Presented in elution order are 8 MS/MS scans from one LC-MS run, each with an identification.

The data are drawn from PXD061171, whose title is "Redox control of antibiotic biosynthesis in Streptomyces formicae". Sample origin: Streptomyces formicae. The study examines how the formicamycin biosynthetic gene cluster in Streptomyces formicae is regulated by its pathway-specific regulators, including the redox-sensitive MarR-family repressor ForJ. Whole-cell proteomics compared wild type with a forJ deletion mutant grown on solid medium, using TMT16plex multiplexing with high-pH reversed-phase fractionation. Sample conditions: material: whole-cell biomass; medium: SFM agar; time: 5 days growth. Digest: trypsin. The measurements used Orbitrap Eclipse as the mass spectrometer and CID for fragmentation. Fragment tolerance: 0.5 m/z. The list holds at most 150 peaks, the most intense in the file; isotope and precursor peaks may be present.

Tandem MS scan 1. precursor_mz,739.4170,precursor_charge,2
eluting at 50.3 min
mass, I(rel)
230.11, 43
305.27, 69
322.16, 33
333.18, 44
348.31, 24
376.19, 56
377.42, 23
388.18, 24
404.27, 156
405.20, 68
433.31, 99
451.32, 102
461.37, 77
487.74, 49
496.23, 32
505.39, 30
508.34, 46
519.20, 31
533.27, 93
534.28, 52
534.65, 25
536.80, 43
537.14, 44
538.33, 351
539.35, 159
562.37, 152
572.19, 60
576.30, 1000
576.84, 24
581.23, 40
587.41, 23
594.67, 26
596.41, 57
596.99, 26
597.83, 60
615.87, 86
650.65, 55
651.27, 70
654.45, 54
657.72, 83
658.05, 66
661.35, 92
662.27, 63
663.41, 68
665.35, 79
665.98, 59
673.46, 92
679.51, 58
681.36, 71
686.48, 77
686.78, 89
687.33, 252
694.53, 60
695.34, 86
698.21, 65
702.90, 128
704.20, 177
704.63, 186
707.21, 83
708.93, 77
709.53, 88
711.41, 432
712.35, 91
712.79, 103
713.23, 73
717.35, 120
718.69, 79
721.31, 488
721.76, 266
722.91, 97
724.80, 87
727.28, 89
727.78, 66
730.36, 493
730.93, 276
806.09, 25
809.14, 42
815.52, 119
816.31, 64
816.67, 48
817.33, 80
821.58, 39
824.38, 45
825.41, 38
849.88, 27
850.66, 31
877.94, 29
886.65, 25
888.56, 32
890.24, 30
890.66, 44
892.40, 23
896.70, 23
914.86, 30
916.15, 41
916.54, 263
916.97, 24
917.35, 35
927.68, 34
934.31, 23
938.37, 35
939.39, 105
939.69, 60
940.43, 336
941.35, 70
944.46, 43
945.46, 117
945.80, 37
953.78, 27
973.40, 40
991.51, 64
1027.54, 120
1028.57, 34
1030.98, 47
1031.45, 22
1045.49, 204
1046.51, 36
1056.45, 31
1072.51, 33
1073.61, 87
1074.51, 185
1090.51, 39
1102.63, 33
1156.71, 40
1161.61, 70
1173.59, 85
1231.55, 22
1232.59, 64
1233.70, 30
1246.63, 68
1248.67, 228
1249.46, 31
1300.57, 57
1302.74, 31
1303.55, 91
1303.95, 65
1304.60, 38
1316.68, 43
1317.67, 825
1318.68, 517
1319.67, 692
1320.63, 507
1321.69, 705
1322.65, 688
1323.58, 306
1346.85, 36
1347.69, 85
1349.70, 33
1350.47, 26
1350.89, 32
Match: [TMTpro]-QETGGLTVAAAR (highly likely)
Elemental formula: C56[13C]7H109N17[15N]2O21 | Error: -1.8 ppm | Taxon: Streptomyces formicae
What each peak is: 388.18 is y_4, 815.52 is y_9, 916.54 is y_10, 1045.49 is y_11, 433.31 is b_1, 562.37 is b_2, 663.41 is b_3, 890.66 is b_6, 991.51 is b_7, 1090.51 is b_8, 1161.61 is b_9, 1232.59 is b_10, 1303.55 is b_11, 1027.54 is y_11-18, 1073.61 is b_8-17, 730.36 is parent-18^2+, 1046.51 is y_11 isotope, 1233.70 is b_10 isotope

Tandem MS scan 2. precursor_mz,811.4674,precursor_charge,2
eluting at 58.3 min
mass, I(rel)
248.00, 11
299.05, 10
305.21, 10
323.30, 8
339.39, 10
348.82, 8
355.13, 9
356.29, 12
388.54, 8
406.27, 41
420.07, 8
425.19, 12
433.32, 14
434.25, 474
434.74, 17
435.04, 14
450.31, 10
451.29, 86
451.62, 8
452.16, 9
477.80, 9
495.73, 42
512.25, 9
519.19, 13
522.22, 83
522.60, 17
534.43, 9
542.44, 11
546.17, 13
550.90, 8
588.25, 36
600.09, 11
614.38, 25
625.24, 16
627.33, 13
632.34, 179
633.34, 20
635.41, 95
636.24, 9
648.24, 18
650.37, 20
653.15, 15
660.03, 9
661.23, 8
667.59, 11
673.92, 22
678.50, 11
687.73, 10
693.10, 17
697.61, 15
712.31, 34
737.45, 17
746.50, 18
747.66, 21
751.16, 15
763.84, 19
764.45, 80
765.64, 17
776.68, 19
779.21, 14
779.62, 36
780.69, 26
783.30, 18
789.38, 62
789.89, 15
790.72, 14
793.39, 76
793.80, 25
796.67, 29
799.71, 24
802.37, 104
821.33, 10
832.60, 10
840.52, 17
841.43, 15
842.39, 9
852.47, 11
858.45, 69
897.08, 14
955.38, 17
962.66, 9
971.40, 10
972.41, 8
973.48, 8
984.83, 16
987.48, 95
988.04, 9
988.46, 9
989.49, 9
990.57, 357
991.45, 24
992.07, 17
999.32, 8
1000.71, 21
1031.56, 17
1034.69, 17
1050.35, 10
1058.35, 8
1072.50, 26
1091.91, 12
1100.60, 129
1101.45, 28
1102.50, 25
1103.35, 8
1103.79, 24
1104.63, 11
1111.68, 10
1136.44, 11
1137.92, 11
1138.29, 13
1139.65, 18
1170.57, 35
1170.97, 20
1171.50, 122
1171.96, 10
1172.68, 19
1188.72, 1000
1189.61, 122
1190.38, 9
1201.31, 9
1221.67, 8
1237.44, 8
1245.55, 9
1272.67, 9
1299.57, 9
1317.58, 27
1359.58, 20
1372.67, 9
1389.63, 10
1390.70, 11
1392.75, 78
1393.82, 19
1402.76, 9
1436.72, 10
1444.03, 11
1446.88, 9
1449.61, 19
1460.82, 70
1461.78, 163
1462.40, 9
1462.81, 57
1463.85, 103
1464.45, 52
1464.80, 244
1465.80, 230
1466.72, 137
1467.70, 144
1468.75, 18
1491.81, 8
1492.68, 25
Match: [TMTpro]-EPTPEELAK[TMTpro] (almost certain)
Elemental formula: C60[13C]14H122N12[15N]4O23 | Error: -1.1 ppm | Taxon: Streptomyces formicae
What each peak is: 451.29 is y_1, 522.22 is y_2, 635.41 is y_3, 764.45 is y_4, 990.57 is y_6, 495.73 is y_6^2+, 1188.72 is y_8, 434.25 is b_1, 632.34 is b_3, 858.45 is b_5, 987.48 is b_6, 1100.60 is b_7, 1171.50 is b_8, 1170.57 is y_8-18, 614.38 is b_3-18, 406.27 is a_1, 1072.50 is a_7, 802.37 is parent-18^2+, 633.34 is b_3 isotope, 636.24 is y_3 isotope, 765.64 is y_4 isotope, 991.45 is y_6 isotope, 1101.45 is b_7 isotope, 1189.61 is y_8 isotope

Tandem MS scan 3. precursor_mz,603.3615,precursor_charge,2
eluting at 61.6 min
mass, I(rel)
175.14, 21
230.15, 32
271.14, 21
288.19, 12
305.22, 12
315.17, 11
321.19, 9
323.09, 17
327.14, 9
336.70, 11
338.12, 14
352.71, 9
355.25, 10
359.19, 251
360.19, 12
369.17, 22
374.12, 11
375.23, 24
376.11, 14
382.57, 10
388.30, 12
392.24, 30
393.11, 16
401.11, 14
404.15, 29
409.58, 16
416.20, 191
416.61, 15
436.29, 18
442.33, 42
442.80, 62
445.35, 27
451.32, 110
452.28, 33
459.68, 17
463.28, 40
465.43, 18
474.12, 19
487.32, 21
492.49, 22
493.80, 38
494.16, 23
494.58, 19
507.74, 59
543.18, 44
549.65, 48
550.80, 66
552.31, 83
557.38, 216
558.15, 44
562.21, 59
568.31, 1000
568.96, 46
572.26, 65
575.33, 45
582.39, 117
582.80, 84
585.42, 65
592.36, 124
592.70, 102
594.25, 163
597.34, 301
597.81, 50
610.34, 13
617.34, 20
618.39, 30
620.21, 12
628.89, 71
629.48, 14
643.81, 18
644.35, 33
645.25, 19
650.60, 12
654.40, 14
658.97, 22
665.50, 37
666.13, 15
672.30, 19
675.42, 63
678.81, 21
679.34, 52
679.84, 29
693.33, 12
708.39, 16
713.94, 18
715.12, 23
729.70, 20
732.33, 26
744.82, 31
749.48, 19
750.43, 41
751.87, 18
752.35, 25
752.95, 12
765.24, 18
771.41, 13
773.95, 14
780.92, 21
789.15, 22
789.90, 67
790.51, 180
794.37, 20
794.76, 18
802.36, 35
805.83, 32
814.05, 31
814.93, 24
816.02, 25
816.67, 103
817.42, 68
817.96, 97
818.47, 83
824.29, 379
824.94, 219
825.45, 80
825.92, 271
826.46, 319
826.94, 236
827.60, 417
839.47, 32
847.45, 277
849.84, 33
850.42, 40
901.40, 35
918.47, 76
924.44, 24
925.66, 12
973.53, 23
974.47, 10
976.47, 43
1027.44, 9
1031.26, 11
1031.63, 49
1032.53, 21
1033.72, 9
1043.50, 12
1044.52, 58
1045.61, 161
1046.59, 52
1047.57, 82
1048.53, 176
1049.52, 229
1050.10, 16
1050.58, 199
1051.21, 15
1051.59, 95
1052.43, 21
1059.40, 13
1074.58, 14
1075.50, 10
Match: [TMTpro]-SAVIGDALR (highly likely)
Elemental formula: C46[13C]7H93N13[15N]2O16 | Error: -1.3 ppm | Taxon: Streptomyces formicae
What each peak is: 175.14 is y_1, 359.19 is y_3, 644.35 is y_6, 392.24 is b_1, 463.28 is b_2, 562.21 is b_3, 675.42 is b_4, 732.33 is b_5, 847.45 is b_6, 918.47 is b_7, 1031.63 is b_8, 271.14 is y_2-17, 445.35 is b_2-18, 594.25 is parent-18^2+, 360.19 is y_3 isotope, 1032.53 is b_8 isotope

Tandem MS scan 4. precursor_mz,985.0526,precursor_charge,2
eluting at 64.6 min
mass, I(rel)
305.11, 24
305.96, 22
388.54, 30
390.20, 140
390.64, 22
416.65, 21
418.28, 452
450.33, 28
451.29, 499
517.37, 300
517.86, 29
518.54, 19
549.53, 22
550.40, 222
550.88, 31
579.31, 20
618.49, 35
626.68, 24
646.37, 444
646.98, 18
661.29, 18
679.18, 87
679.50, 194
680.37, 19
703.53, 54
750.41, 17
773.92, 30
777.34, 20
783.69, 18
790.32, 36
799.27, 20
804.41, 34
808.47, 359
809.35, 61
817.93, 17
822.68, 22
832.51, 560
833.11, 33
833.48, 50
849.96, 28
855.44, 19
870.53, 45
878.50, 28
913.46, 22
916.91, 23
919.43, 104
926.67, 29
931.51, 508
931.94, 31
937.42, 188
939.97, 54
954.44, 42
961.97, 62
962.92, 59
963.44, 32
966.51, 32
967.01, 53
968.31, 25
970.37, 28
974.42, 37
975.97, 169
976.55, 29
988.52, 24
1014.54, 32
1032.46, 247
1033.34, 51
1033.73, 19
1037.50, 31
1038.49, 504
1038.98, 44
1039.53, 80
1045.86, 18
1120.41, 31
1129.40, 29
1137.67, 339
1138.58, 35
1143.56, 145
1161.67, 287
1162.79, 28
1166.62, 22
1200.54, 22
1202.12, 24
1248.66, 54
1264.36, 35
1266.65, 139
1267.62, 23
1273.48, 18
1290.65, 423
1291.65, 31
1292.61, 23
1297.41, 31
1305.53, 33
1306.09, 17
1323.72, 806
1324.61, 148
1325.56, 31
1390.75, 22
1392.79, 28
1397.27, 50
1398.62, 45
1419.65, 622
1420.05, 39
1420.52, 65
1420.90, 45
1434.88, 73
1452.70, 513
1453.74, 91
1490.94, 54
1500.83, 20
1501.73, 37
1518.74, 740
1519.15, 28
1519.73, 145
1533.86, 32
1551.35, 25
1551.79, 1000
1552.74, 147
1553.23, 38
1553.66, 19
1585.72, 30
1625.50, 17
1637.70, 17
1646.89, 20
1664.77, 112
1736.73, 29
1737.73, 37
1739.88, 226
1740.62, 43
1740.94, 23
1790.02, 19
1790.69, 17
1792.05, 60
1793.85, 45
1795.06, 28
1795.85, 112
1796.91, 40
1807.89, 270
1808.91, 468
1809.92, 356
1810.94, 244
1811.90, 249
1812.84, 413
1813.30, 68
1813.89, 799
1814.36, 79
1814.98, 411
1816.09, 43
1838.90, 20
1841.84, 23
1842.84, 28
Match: [TMTpro]-IVEGEVTEEEVK[TMTpro] (almost certain)
Elemental formula: C74[13C]14H147N15[15N]4O30 | Error: -0.3 ppm | Taxon: Streptomyces formicae
What each peak is: 451.29 is y_1, 550.40 is y_2, 679.50 is y_3, 808.47 is y_4, 937.42 is y_5, 1038.49 is y_6, 1137.67 is y_7, 1266.65 is y_8, 1323.72 is y_9, 1452.70 is y_10, 1551.79 is y_11, 418.28 is b_1, 517.37 is b_2, 646.37 is b_3, 703.53 is b_4, 832.51 is b_5, 931.51 is b_6, 1032.46 is b_7, 1161.67 is b_8, 1290.65 is b_9, 1419.65 is b_10, 1518.74 is b_11, 919.43 is y_5-18, 1248.66 is y_8-18, 1533.86 is y_11-18, 913.46 is b_6-18, 1014.54 is b_7-18, 1143.56 is b_8-18, 390.20 is a_1, 618.49 is a_3, 804.41 is a_5, 975.97 is parent-18^2+, 680.37 is y_3 isotope, 809.35 is y_4 isotope, 1033.34 is b_7 isotope, 1138.58 is y_7 isotope, 1162.79 is b_8 isotope, 1267.62 is y_8 isotope, 1291.65 is b_9 isotope, 1324.61 is y_9 isotope, 1453.74 is y_10 isotope, 1552.74 is y_11 isotope

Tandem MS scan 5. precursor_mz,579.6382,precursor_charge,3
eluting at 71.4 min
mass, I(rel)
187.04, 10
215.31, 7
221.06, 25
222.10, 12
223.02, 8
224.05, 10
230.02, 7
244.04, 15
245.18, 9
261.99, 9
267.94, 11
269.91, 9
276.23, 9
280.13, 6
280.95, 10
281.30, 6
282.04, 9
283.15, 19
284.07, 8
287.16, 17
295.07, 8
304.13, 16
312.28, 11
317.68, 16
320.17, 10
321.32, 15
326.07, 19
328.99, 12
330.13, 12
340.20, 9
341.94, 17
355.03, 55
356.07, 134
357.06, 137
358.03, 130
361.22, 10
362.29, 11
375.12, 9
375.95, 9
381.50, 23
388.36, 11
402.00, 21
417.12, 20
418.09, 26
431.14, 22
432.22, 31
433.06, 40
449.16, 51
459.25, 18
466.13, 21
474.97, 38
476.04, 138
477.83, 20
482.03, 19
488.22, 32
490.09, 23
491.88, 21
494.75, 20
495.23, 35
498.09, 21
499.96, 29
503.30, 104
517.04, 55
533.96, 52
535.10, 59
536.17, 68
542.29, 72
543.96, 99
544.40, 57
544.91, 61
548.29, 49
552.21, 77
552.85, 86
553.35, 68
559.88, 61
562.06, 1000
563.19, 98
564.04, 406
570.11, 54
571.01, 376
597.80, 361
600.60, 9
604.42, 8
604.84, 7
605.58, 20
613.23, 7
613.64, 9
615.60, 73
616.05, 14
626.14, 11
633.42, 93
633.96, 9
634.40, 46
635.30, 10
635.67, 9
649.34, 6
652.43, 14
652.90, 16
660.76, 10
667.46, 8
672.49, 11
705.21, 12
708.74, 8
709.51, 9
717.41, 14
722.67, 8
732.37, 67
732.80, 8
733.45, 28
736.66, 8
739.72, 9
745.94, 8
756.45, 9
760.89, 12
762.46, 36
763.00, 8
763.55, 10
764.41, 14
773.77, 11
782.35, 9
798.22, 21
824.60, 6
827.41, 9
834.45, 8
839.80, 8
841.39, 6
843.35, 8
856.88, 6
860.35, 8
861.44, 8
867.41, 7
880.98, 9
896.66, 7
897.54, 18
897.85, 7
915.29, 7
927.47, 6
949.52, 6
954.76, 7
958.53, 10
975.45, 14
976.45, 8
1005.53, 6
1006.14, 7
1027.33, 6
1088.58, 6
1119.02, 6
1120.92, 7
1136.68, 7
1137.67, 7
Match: [TMTpro]-SELQNEVSELER (highly likely)
Elemental formula: C66[13C]7H122N18[15N]2O28 | Error: +0.8 ppm | Taxon: Streptomyces formicae
What each peak is: 633.42 is y_5, 732.37 is y_6, 431.14 is y_7^2+, 488.22 is y_8^2+, 552.21 is y_9^2+, 762.46 is b_4, 503.30 is b_6^2+ or b_2-18, 543.96 is b_7-18^2+ or y_9-17^2+

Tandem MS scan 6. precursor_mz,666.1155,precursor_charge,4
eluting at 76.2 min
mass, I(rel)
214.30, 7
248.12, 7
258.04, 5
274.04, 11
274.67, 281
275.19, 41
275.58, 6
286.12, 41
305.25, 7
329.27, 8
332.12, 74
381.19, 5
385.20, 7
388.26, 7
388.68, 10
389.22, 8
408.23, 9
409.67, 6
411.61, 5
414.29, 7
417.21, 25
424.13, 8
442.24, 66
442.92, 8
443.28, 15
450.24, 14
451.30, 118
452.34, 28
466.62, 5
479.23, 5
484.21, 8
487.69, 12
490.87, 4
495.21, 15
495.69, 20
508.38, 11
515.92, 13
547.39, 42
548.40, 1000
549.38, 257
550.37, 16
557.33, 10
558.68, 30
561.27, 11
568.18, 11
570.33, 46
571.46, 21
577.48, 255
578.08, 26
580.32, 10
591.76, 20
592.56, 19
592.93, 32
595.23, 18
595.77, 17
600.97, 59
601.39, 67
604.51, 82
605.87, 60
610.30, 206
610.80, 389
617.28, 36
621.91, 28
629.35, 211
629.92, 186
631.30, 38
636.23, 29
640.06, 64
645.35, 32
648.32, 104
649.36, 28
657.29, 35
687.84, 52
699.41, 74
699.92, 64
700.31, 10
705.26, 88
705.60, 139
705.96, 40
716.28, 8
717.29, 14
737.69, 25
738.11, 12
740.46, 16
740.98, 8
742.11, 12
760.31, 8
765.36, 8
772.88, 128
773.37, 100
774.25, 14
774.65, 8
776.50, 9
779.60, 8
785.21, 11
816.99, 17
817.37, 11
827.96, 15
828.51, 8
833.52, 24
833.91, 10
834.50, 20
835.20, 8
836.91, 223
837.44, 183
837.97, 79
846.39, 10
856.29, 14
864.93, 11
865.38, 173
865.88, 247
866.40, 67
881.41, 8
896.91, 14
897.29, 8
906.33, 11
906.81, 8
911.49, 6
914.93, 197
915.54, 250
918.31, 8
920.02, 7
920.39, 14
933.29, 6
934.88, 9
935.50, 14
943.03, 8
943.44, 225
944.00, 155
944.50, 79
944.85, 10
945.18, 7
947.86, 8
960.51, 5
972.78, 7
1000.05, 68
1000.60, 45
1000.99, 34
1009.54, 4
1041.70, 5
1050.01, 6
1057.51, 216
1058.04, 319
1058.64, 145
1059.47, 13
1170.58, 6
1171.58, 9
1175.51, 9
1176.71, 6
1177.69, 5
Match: [TMTpro]-IPVYSHDEEGLQGVGLDPK[TMTpro] (almost certain)
Elemental formula: C107[13C]14H191N25[15N]4O37 | Error: +0.8 ppm | Taxon: Streptomyces formicae
What each peak is: 451.30 is y_1, 548.40 is y_2, 274.67 is y_2^2+, 833.52 is y_5, 417.21 is y_5^2+, 629.35 is y_15^3+, 687.84 is b_9^2+, 772.88 is b_11^2+, 836.91 is b_12^2+, 865.88 is b_13^2+, 914.93 is b_14^2+, 1000.05 is b_16^2+, 1058.04 is b_17^2+, 645.35 is y_3-18, 943.44 is b_15^2+ or y_15^2+, 452.34 is y_1 isotope, 549.38 is y_2 isotope

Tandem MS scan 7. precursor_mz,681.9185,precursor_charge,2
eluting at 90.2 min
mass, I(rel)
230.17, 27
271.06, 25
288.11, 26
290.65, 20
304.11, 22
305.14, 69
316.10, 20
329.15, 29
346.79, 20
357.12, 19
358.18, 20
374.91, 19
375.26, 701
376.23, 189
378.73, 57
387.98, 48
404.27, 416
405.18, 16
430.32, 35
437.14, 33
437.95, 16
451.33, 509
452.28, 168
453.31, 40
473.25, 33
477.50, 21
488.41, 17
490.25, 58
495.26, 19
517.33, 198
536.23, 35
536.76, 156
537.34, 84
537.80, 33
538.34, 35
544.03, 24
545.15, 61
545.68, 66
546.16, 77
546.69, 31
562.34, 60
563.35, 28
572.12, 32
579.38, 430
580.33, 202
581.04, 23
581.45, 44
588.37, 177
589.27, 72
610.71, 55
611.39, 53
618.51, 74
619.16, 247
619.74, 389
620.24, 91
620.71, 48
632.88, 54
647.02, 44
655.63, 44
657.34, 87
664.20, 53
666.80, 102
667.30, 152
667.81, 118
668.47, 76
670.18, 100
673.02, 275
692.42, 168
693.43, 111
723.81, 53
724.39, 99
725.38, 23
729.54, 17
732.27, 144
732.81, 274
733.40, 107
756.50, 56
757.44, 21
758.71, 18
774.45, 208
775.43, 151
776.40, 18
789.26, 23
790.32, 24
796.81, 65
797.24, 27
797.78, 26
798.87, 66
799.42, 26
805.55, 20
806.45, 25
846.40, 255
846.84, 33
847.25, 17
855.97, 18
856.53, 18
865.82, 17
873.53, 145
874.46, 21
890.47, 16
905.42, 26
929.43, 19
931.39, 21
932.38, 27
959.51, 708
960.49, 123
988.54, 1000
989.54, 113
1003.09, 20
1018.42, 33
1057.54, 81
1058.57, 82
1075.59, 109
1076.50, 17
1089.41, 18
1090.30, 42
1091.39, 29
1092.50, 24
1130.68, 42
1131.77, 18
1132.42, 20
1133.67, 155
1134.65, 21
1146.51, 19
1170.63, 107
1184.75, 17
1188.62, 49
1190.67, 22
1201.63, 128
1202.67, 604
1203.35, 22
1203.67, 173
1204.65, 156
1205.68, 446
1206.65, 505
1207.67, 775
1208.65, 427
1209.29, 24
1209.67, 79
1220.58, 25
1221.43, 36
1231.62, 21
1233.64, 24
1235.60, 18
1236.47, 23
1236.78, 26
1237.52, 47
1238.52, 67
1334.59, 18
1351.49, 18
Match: [TMTpro]-VLASVVDSIR (almost certain)
Elemental formula: C54[13C]7H108N14[15N]2O18 | Error: +1.6 ppm | Taxon: Streptomyces formicae
What each peak is: 288.11 is y_2, 375.26 is y_3, 490.25 is y_4, 775.43 is y_7, 846.40 is y_8, 959.51 is y_9, 404.27 is b_1, 517.33 is b_2, 588.37 is b_3, 774.45 is b_5, 873.53 is b_6, 988.54 is b_7, 1075.59 is b_8, 1188.62 is b_9, 358.18 is y_3-17, 473.25 is y_4-17, 657.34 is b_4-18, 756.50 is b_5-18, 1057.54 is b_8-18, 1170.63 is b_9-18, 673.02 is parent-18^2+, 405.18 is b_1 isotope, 776.40 is y_7 isotope, 874.46 is b_6 isotope, 960.49 is y_9 isotope, 989.54 is b_7 isotope, 1076.50 is b_8 isotope

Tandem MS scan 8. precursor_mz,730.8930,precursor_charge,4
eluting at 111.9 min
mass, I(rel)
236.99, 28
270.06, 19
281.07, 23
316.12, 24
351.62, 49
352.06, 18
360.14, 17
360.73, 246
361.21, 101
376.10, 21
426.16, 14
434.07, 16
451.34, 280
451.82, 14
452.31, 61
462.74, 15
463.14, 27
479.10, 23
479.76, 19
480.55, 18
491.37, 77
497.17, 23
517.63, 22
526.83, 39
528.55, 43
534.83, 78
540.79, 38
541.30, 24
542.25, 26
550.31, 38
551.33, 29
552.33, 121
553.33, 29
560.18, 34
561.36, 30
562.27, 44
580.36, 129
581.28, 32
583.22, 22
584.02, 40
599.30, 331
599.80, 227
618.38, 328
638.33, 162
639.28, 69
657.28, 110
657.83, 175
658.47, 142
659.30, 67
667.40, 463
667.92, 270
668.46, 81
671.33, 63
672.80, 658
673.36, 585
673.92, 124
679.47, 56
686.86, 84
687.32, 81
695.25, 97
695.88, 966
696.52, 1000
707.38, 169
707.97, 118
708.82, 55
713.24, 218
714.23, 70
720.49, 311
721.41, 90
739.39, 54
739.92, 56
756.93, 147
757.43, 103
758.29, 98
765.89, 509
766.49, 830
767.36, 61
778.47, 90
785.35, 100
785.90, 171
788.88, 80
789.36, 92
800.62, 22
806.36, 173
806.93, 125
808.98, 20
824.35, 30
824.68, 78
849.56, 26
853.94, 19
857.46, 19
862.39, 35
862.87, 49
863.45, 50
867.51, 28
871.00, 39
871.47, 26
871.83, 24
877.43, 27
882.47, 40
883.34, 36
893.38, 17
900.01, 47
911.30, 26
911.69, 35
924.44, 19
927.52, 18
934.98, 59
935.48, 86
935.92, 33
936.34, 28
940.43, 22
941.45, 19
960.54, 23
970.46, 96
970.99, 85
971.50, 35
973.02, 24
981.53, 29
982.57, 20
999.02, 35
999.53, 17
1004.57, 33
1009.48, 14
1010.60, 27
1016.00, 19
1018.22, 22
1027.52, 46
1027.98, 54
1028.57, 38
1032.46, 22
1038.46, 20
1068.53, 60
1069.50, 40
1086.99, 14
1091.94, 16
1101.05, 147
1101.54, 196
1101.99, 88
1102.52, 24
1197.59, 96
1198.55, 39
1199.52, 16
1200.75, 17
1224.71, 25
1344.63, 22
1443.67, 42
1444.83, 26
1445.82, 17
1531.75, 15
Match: [TMTpro]-DFAPFWEFVSGPLAAGGFPATK[TMTpro] (almost certain)
Elemental formula: C129[13C]14H204N26[15N]4O35 | Error: -0.9 ppm | Taxon: Streptomyces formicae
What each peak is: 451.34 is y_1, 552.33 is y_2, 720.49 is y_4, 360.73 is y_4^2+, 867.51 is y_5, 981.53 is y_7, 667.40 is y_11^2+, 695.88 is y_12^2+, 739.39 is y_13^2+, 789.36 is y_14^2+, 638.33 is b_3, 882.47 is b_5, 1068.53 is b_6, 1197.59 is b_7, 599.30 is b_7^2+, 1344.63 is b_8, 672.80 is b_8^2+, 1443.67 is b_9, 765.89 is b_10^2+, 935.48 is b_14^2+, 970.46 is b_15^2+, 1101.54 is b_18^2+, 849.56 is y_5-18, 658.47 is y_11-18^2+, 785.35 is b_11-18^2+, 707.38 is a_4, 553.33 is y_2 isotope, 639.28 is b_3 isotope, 721.41 is y_4 isotope, 982.57 is y_7 isotope, 1069.50 is b_6 isotope, 1198.55 is b_7 isotope, 1444.83 is b_9 isotope